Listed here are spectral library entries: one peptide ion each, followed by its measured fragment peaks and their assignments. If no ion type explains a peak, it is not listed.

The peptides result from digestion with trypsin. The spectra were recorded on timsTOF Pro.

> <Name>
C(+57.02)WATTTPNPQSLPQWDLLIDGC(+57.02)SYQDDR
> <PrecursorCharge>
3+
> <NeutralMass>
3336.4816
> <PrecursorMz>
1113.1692
mass/charge & norm. int. & ion \\
405.173 & 14 & y3 \\
418.150 & 11 & b3 \\
519.201 & 7 & b4 \\
527.220 & 7 & int. PQWD \\
533.228 & 9 & y4 \\
620.248 & 8 & b5 \\
637.325 & 4 & int. PNPQSL \\
640.307 & 17 & int. PQWDL \\
696.297 & 7 & y5 \\
703.291 & 24 & b6-H2O \\
721.293 & 25 & b6 \\
753.395 & 11 & int. PQWDLL \\
783.324 & 18 & y6 \\
914.379 & 9 & b8-H2O \\
932.392 & 21 & b8 \\
943.356 & 6 & y7 \\
1000.371 & 23 & y8 \\
1115.403 & 45 & y9 \\
1157.495 & 15 & b10 \\
1228.487 & 34 & y10 \\
1339.607 & 22 & b12-H2O \\
1341.554 & 5 & y11 \\
1357.601 & 20 & b12 \\
1883.854 & 16 & b16 \\
1980.872 & 100 & y16 \\
1996.937 & 20 & b17 \\
2091.967 & 13 & b18-H2O \\
2180.983 & 9 & y18 \\
2406.086 & 21 & y20 \\
2617.216 & 43 & y22 \\
2718.232 & 20 & y23 \\
3337.500 & 7 & parent \\
//
Reliability: high, 99%